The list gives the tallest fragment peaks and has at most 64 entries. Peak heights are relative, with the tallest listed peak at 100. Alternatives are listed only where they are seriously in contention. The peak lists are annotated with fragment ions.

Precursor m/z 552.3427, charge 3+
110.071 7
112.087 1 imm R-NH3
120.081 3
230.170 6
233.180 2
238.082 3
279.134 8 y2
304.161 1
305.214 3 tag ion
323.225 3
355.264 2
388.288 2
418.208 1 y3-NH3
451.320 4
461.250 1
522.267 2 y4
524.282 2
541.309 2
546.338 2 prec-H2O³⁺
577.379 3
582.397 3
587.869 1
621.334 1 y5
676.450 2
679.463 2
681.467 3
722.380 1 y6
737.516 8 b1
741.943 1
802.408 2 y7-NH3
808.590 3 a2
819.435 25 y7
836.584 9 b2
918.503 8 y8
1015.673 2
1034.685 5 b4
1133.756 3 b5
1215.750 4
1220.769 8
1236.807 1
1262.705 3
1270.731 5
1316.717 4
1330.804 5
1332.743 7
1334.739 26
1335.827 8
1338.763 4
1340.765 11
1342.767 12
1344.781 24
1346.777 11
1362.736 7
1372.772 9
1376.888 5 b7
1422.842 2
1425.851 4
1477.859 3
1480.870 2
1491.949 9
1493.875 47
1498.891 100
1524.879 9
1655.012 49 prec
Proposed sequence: (tmtpro)-K(tmtpro)VPTVSRPY
Posterior probability: 99%
Modified residues: a TMTpro tag on the N-terminus and a TMTpro tag on K1
Monoisotopic mass: 1654.0063 Da
Precursor mass error: -0.0 ppm
Matched intensity: 27%
Bond coverage: 6 of 8
Precursor neutral mass: 1654.006 Da
Specificity: one end was not made by the enzyme
Order not fixed by the main ion series: S6-R7, P8-Y9

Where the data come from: The sample derives from Rattus norvegicus. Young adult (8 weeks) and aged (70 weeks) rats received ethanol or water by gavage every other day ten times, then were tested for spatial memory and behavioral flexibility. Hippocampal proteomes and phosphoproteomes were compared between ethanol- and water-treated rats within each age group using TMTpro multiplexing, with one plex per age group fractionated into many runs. Sample details: material: hippocampus; time: young adult (8 weeks old at start); tmt mix: ethanol gavage and water gavage rats; fraction: 18. Enzymatic digestion was performed using trypsin. Measured on Q Exactive HF.